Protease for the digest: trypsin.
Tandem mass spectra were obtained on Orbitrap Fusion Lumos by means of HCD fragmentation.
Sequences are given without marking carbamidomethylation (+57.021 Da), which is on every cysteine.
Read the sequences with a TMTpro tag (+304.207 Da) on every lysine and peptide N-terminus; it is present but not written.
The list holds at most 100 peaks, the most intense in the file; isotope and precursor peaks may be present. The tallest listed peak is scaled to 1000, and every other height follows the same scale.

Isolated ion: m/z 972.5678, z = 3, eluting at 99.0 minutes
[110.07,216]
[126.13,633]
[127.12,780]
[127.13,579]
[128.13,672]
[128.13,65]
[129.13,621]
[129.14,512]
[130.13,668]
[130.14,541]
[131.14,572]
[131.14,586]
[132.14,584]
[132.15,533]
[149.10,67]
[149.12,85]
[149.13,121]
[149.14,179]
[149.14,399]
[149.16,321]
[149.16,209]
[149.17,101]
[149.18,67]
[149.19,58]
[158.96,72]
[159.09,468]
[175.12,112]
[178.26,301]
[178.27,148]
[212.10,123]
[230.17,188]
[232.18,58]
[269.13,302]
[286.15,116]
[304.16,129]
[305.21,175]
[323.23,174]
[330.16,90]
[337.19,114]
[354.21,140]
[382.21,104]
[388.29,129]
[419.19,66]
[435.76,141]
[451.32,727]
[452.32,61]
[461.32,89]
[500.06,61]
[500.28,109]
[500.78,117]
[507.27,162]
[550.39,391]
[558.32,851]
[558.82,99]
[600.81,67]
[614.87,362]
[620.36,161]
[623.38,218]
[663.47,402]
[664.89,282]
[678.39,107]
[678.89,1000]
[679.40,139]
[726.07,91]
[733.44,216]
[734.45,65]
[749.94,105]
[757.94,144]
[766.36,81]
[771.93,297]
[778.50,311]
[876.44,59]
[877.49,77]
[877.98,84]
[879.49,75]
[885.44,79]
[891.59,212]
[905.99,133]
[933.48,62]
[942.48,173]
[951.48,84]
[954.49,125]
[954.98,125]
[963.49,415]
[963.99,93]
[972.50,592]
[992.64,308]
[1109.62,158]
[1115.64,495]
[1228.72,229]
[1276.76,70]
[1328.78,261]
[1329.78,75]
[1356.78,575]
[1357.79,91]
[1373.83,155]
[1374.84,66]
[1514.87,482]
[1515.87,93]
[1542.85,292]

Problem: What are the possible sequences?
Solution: RPLVTEDIQWPNGITLDLVK (high)

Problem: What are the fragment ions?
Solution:
- 678.89: b9^2
- 558.32: b7^2
- 127.12: reporter ion
- 451.32: y1
- 128.13: reporter ion
- 130.13: reporter ion
- 126.13: reporter ion
- 129.13: reporter ion
- 131.14: reporter ion
- 132.14: reporter ion
- 127.13: reporter ion
- 1356.78: b9
- 131.14: reporter ion
- 130.14: reporter ion
- 132.15: reporter ion
- 129.14: reporter ion
- 1115.64: b7
- 1514.87: a10
- 159.09: imm(W)
- 663.47: y3
- 550.39: y2
- 614.87: b8^2
- 778.50: y4
- 992.64: y6
- 269.13: internal-PNG
- 771.93: b10^2
- 1542.85: b10
- 1228.72: b8
- 891.59: y5
- 305.21: whole tag
- 1373.83: y10
- 679.40: b9^2 13C
- 905.99: b13^2
- 212.10: internal-PN
- 382.21: internal-PNGI
- 558.82: b7^2 13C
- 1515.87: a10 13C
- 1357.79: b9 13C
- 330.16: internal-VTE
- 461.32: b1
- 877.98: b12^2 13C
- 877.49: b12^2
- 1374.84: y10 13C
- 128.13: reporter ion
- 452.32: y1 13C

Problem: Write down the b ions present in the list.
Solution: b1, b7, b8, b9, b10, b12 and b13.

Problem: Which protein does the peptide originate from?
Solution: Very low-density lipoprotein receptor (Vldlr, P98156), residues 592 to 611.

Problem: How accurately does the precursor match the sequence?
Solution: The expected m/z is 972.5665, making the error +1.3 ppm.